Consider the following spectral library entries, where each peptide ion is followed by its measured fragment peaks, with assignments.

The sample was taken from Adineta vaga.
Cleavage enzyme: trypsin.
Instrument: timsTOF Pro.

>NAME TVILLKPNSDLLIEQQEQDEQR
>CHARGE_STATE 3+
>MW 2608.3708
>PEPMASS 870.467
MZ           rel. int.    assignment
5000.000     100
1194.717     83           b11
1189.501     67           y9
2625.278     46
4350.577     40
1307.793     38           b12
2610.190     38
804.350      37           y6
1060.463     34           y8
2614.300     34
675.314      32           y5
1736.930     29
2598.278     29
2586.334     29
3475.983     25
775.979      23
3585.149     23
3510.879     22
786.325      20           y6-H2O
2591.393     20
2424.194     19
1368.732     19
2409.263     18           y20
427.292      18           b4
711.440      18
1171.488     18           y9-H2O
2606.128     17
2605.237     17
1492.742     17
839.996      16
3451.898     16
2617.249     16
1302.590     15           y10
932.404      15           y7
3448.570     14
861.104      14
2333.147     14
4400.305     14
2296.189     14           y19
806.354      13
1160.589     13
873.713      13
595.259      13           y9++
2228.028     13
802.419      13
642.331      12
743.377      12
769.397      12
903.528      11           b16++
877.069      11
969.500      11
888.450      11
713.887      10
768.418      10
875.499      10
892.725      10
888.383      10
3245.866     10
931.453      9
1061.030     9
303.180      9            y2
993.695      9
919.731      9
775.459      9            b14++
Match probability: 0.99

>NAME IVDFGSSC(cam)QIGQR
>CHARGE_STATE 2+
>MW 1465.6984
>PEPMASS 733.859
MZ           rel. int.    assignment
1254.553     100          y11
992.455      94           y9
1466.721     65
1139.530     60           y10
1191.593     43
935.437      39           y8
848.408      39           y7
328.187      26           b3
761.372      26           y6
1448.684     26
473.285      22           y4
3670.383     21
601.343      19           y5
360.199      17           y3
447.263      14
1353.634     14
532.277      11           b5
618.770      10           y11-H2O++
706.334      8            b7
1422.621     8
1150.524     8
851.407      8
879.412      8
610.768      8
843.435      7
502.239      7
1189.552     6
784.440      6
1173.576     6
849.379      6
671.355      6
975.434      6            y9-NH3
916.418      6
494.193      5
1255.512     5
315.210      5
726.328      5
504.286      5
461.250      5
782.272      5
591.314      4
992.412      4
682.309      4
725.866      4
1254.520     4
1107.514     4            b10
548.276      4
662.304      4
548.293      4
237.136      4
974.449      4            y9-H2O
5000.000     4
552.765      3
715.845      3
984.482      3
460.717      3
994.478      3
1237.547     3
531.222      3
1353.628     3            y12
688.344      3
709.353      3
995.422      3
551.255      3
Match probability: 0.99

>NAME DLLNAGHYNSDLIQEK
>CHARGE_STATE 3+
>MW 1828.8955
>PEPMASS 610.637
MZ           rel. int.    assignment
1601.793     100          y14
1488.709     79           y13
1374.666     31           y12
1470.684     15           y13-H2O
1812.885     13
1584.767     13           y14-NH3
652.320      11           y11++
1499.680     11
1612.777     10
404.213      9            y3
1085.487     9            b10
229.119      9            b2
1454.688     8
1109.548     7            y9
832.447      7            y7
623.811      7            y10++
971.428      6
630.386      6            y5
517.299      6            y4
692.834      6
1356.651     6            y12-H2O
1831.814     5
387.186      5            y3-NH3
947.508      5
386.209      4            y3-H2O
1570.810     4
862.937      4
656.313      4
1715.779     4
1608.829     4
863.450      3
4414.625     3
429.189      3            AGHY internal
947.477      3
946.485      3            y8
493.254      3
1069.479     3
833.426      3
534.934      3
678.340      3
643.317      3            y11-H2O++
525.550      3
533.295      3
259.145      2
688.787      2
1170.607     2
599.629      2
494.250      2
578.313      2
595.936      2
727.352      2
1068.529     2
584.282      2
438.237      2            b4-H2O
505.574      2
510.213      2
352.174      2            b7-H2O++
472.195      2            GHYN internal
391.135      2
1196.530     2
1214.549     2
565.266      2
258.144      2            y2-H2O
528.600      2
Match probability: 0.99